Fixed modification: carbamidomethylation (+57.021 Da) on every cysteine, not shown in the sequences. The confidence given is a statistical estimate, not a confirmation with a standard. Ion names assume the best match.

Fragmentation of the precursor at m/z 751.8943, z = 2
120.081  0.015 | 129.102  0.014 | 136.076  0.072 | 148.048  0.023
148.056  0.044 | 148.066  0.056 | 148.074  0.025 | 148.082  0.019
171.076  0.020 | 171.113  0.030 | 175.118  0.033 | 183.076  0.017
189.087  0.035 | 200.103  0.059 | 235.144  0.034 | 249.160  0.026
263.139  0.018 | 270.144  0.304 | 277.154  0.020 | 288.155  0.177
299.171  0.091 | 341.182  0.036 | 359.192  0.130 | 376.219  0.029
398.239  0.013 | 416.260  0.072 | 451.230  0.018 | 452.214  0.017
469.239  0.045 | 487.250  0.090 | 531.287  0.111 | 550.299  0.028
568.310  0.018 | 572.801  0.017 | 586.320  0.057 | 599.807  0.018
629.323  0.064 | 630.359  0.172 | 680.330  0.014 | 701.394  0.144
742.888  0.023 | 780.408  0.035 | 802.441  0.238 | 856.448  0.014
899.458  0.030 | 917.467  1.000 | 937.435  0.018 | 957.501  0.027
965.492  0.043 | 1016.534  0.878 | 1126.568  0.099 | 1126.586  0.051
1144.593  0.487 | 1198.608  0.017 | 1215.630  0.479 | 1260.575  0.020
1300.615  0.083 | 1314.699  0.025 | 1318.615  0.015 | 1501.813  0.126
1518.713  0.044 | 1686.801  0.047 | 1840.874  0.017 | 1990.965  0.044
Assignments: y1 175.118, y3 416.260, y4 531.287, y5 630.359, y6 701.394, y7 802.441, y8 917.467, y9 1016.534, y10 1144.593, y10++ 572.801, y11 1215.630, y12 1314.699, b2 189.087, b3 288.155, b4 359.192, b5 487.250, b6 586.320, y8-H2O 899.458, y10-H2O 1126.586, y11-NH3 1198.608, y11-NH3++ 599.807, b2-H2O 171.076, b3-H2O 270.144, b4-H2O 341.182, b5-H2O 469.239, b6-H2O 568.310, precursor-H2O++ 742.888, internal-VA 171.113, internal-AQ 200.103, internal-VAQ 299.171, internal-VAQV 398.239
Call: STVAQVDTAVDQLR (prob. 0.99)
Calculated monoisotopic mass: 1501.7736 Da
Error: +0.3 ppm
Cleavages seen: 11 of 13
Order not shown by the fragments: S1-T2, Q12-L13

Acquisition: Organism: Mus musculus. Short-term expanded CD4+ T cells were lysed in n-dodecyl-β-maltoside buffer. Affinity purification was on Strep-Tactin beads with D-biotin elution, then tryptic digestion. Analysis was on an Orbitrap Fusion Lumos using DDA HCD for the spectral library and SWATH-MS for quantification. Protein digestion was performed with trypsin. Instrument of acquisition: Orbitrap Fusion Lumos. These are deconvoluted peaks, so an ion of higher charge, the precursor included, can appear at its 1+ m/z.